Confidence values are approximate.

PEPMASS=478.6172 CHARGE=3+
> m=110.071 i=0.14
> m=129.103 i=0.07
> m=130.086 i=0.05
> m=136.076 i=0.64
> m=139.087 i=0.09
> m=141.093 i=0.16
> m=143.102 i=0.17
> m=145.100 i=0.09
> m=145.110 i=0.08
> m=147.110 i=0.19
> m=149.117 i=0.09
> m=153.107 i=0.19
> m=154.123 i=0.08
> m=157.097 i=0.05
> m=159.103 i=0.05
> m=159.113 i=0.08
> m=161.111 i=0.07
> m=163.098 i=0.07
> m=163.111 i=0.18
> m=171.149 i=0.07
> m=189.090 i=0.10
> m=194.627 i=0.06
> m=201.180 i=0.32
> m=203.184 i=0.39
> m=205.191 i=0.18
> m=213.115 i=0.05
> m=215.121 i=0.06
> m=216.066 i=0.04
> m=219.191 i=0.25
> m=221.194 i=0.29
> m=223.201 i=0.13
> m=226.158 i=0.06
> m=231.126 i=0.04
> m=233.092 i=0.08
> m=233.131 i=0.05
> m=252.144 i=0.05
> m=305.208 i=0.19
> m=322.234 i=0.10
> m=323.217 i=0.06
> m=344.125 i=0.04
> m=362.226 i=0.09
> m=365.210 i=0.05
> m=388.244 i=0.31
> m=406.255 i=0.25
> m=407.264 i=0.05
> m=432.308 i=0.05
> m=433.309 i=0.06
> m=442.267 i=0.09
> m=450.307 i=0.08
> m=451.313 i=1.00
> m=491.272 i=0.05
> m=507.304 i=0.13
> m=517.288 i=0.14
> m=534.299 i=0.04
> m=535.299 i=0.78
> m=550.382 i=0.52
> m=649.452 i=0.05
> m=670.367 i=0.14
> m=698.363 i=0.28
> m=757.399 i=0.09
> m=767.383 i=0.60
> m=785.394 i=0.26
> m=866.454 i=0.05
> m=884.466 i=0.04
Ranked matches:
1. (itraq8)-TEYSVVK(itraq8) - 99%
Molecular formula: C51[13C]14H108N14[15N]2O19
Intensity explained: 49%
Bond coverage: 6 of 6
Observed mass: 1432.830 Da
Peptide ends: one end was not made by the enzyme
Residues the ladder does not order: none
Assignments: [(136.076, "imm. Y"), (226.158, "y1++"), (406.255, "b1"), (451.313, "y1"), (507.304, "a2"), (517.288, "b2-H2O"), (535.299, "b2"), (550.382, "y2"), (649.452, "y3"), (670.367, "a3"), (698.363, "b3"), (757.399, "a4"), (767.383, "b4-H2O"), (785.394, "b4"), (866.454, "b5-H2O"), (884.466, "b5")]

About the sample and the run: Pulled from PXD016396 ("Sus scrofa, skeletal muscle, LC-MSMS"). Species: Sus scrofa domesticus. Sample details: run type: fraction series; strain: Duroc x Landrace x Large White crossbred; material: longissimus dorsi skeletal muscle; multiplexed diets: control (1.31% lysine), lysine deficiency (0.83% lysine), lysine rescue, pooled reference; fraction: 10. Proteolytic enzyme: trypsin. Measured on Orbitrap Fusion (HCD).